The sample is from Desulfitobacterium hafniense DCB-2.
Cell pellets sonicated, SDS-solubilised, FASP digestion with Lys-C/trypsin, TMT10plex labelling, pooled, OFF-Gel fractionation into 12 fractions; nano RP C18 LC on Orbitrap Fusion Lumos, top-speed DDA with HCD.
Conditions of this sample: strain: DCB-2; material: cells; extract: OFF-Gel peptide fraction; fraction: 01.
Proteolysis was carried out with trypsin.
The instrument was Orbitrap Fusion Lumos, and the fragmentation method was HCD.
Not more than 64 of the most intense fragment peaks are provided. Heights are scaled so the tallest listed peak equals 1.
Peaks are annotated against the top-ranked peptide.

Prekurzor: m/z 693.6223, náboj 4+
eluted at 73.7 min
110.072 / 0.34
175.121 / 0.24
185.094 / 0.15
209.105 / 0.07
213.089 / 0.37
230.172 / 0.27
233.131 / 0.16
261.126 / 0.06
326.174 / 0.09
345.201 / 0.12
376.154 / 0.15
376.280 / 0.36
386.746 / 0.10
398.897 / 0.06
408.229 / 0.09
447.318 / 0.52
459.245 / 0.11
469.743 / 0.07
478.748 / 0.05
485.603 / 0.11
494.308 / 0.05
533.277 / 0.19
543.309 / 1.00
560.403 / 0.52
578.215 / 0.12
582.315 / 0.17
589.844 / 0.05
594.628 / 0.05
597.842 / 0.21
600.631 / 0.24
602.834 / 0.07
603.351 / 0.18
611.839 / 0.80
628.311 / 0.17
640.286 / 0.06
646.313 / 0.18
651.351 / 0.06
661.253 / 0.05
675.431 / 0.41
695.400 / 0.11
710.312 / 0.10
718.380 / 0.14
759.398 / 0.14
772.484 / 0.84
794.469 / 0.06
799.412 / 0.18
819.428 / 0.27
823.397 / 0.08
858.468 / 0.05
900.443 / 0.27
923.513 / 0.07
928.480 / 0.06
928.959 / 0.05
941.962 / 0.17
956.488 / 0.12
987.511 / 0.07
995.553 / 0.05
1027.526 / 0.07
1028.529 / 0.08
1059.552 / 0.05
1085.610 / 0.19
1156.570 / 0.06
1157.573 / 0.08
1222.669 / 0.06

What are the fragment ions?
m/z 110.072: imm. H
m/z 185.094: int PD-CO
m/z 213.089: int PD
m/z 230.172: tag ion
m/z 233.131: int PY-CO
m/z 261.126: int PY
m/z 326.174: int PDL
m/z 345.201: b1
m/z 376.154: int PYD
m/z 376.280: y1
m/z 386.746: y5++
m/z 408.229: b7+++
m/z 447.318: y2
m/z 459.245: b2
m/z 533.277: b10+++
m/z 543.309: b6++
m/z 560.403: y3
m/z 578.215: int PYDSD
m/z 600.631: b12+++
m/z 602.834: b7-H2O++
m/z 611.839: b7++
m/z 675.431: y4
m/z 772.484: y5
m/z 799.412: b10++
m/z 900.443: b12++
m/z 941.962: b13-H2O++
m/z 1085.610: b6
m/z 1222.669: b7

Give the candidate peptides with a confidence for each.
[+229.1629]-DNPK[+229.1629]GDHPYDSDTVPDLAK[+229.1629] (prob. 99%)